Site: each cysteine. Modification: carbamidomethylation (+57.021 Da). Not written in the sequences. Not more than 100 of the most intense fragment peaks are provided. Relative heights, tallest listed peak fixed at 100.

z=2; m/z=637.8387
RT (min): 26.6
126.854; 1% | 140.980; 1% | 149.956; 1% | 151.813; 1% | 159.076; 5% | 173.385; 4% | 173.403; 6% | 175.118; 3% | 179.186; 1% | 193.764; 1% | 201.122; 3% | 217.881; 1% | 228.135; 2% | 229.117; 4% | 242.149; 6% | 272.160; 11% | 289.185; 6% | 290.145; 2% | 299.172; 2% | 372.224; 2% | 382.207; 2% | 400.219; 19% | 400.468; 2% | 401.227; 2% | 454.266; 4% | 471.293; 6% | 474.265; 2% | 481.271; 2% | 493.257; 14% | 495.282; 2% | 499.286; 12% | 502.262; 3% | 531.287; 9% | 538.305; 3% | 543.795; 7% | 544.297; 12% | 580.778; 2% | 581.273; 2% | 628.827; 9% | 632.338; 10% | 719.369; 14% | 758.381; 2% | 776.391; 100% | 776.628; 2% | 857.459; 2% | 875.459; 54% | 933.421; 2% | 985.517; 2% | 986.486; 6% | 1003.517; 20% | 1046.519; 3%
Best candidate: TGLQVGSTGALDR, probability 0.99
Modifications: none; Molecular formula: C52H91N17O20; Theoretical neutral mass: 1273.6626 Da; Mass error: +0.2 ppm; Backbone bonds with an ion: 10 of 12; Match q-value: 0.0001; Species: Ferrimicrobium acidiphilum; Neutral mass: 1273.663 Da
Fragment matches:
m/z 175.118: y1
m/z 290.145: y2
m/z 474.265: y4
m/z 531.287: y5
m/z 632.338: y6
m/z 719.369: y7
m/z 776.391: y8
m/z 875.459: y9
m/z 1003.517: y10
m/z 502.262: y10++
m/z 159.076: b2
m/z 272.160: b3
m/z 400.219: b4
m/z 499.286: b5
m/z 758.381: y8-H2O
m/z 986.486: y10-NH3
m/z 493.257: y10-H2O++
m/z 382.207: b4-H2O
m/z 538.305: b6-H2O
m/z 372.224: a4
m/z 471.293: a5
m/z 628.827: precursor-H2O++
m/z 201.122: internal LD-CO
m/z 228.135: internal QV
m/z 229.117: internal LD
m/z 242.149: internal LQ
m/z 299.172: internal GLQ

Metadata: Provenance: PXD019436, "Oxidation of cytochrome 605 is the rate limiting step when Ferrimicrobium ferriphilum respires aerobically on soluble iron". The sample under study is from Ferrimicrobium acidiphilum DSM 19497. Conditions of this sample: run type: fraction series; strain: DSM 19497; material: cells; fraction: basic reverse phase fraction 06. Protease for the digest: trypsin. Data were collected with HCD fragmentation on Orbitrap Fusion.